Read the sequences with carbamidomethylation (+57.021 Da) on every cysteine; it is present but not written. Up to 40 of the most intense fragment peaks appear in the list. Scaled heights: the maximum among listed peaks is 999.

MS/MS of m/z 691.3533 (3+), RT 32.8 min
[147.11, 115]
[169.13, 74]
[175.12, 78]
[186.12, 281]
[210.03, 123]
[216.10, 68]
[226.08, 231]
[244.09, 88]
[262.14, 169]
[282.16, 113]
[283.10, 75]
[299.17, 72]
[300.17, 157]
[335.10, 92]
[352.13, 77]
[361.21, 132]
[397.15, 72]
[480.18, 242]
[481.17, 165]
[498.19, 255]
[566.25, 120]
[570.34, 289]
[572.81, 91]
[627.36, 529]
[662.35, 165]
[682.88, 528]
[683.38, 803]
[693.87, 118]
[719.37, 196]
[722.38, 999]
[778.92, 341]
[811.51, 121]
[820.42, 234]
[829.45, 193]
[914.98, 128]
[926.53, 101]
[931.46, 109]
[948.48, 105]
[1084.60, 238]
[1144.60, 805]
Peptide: ENGNTIGGGKPVQTGPGFVDK
Certainty: firm, 99%
Calculated monoisotopic mass: 2071.0334 Da | Error: +2.2 ppm | Share of listed intensity explained: 58% | Backbone bonds with an ion: 13 of 20 | Protein match: Sugar ABC transporter periplasmic protein (RAM_09575, A0A9R0NTQ2) | Organism: Amycolatopsis mediterranei | Stretches of unproven order: E1-N2, G3-N4, G8-K10, P11-V12, P16-F18
Fragment assignments:
[147.11, 115] = y1
[169.13, 74] = unknown
[175.12, 78] = unknown
[186.12, 281] = int(GK)
[210.03, 123] = unknown
[216.10, 68] = a2
[226.08, 231] = b2-H2O
[244.09, 88] = b2
[262.14, 169] = y2
[282.16, 113] = unknown
[283.10, 75] = b3-H2O
[299.17, 72] = unknown
[300.17, 157] = int(GGGK)
[335.10, 92] = unknown
[352.13, 77] = unknown
[361.21, 132] = y3
[397.15, 72] = b4-H2O
[480.18, 242] = unknown
[481.17, 165] = unknown
[498.19, 255] = b5-H2O
[566.25, 120] = unknown
[570.34, 289] = unknown
[572.81, 91] = y11++
[627.36, 529] = unknown
[662.35, 165] = y6
[682.88, 528] = unknown
[683.38, 803] = unknown
[693.87, 118] = y14++
[719.37, 196] = y7
[722.38, 999] = y15++
[778.92, 341] = y16++
[811.51, 121] = unknown
[820.42, 234] = y8
[829.45, 193] = y17++
[914.98, 128] = y19++
[926.53, 101] = unknown
[931.46, 109] = y9-NH3
[948.48, 105] = y9
[1084.60, 238] = unknown
[1144.60, 805] = y11
Likely interfering peptide: QGISADKLPQAVR (2+), giving y1 175.12, b3 299.17, y5 570.34, y7 811.51, y8 926.53, y10 1084.60

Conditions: Taxonomy: Amycolatopsis mediterranei S699. The sample: material: cells. Proteolytic enzyme: trypsin. Acquisition was done on Q Exactive.